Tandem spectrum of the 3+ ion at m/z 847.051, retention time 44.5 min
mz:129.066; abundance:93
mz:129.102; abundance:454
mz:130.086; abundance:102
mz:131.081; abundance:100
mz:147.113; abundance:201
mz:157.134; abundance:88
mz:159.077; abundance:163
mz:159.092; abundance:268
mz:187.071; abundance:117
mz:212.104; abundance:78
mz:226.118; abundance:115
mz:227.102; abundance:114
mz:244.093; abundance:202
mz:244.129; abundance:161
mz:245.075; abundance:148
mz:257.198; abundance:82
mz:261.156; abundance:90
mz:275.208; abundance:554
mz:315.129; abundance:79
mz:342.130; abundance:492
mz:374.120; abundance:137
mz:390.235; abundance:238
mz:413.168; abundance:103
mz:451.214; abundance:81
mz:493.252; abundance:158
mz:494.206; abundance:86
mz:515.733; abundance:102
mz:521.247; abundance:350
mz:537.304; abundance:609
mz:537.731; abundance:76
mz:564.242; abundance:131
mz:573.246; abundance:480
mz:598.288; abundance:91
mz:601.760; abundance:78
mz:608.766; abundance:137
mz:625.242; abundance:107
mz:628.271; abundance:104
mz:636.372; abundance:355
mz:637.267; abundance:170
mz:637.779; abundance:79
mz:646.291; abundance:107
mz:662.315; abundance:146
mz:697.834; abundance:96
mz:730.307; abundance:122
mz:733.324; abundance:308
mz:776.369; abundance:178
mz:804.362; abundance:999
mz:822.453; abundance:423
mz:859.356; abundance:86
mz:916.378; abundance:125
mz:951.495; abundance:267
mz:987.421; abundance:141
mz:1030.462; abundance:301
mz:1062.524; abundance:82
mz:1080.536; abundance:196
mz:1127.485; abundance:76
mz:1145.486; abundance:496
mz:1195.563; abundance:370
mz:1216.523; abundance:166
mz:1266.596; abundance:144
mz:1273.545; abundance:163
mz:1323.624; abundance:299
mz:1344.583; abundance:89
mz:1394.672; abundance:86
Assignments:
147.113	y1 +K
275.208	y2 +K
390.235	y3 +D
537.304	y4 +F
636.372	y5 +V
822.453	y6 +W
951.495	y7 +E
1080.536	y8 +E
1195.563	y9 +D
598.288	y9^2+
1266.596	y10 +A
1323.624	y11 +G
662.315	y11^2+
697.834	y12^2+ +A
159.077	b2 +AS
521.247	b6
733.324	b8 +PD
804.362	b9 +A
451.214	b10^2+ +P
1030.462	b11 +E
515.733	b11^2+
1145.486	b12 +D
573.246	b12^2+
1216.523	b13 +A
608.766	b13^2+
1273.545	b14 +G
1344.583	b15 +A
730.307	b16^2+ +D
859.356	b18^2+ +EE
129.102	y1-18
130.086	y1-17
257.198	y2-18
1062.524	y8-18
212.104	b3-18
1127.485	b12-18
564.242	b12-18^2+
628.271	b14-18^2+
131.081	a2
493.252	a6
776.369	a9
129.066	int AG
187.071	int DA
226.118	int AGP
227.102	int PE
244.093	int DAG
244.129	int DK
245.075	int ED
315.129	int DAGA
342.130	int PED
374.120	int DEE
413.168	int DAPE
625.242	int PDAPED
159.092	immonium W
Peptide call: ASAGPHPDAPEDAGADEEWVFDKK 99%
Mods: none
Molecular formula: C111H159N29O40
Calculated mass: 2538.1299 Da
Intensity explained: 91%
Stretches of unproven order: A1-S2, A3-H6, P7-D8

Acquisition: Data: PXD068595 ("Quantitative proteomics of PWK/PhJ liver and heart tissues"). Sampled organism(s): Mus musculus. Digestion protease: trypsin. MS2 spectra: HCD, acquired on Orbitrap Exploris 480.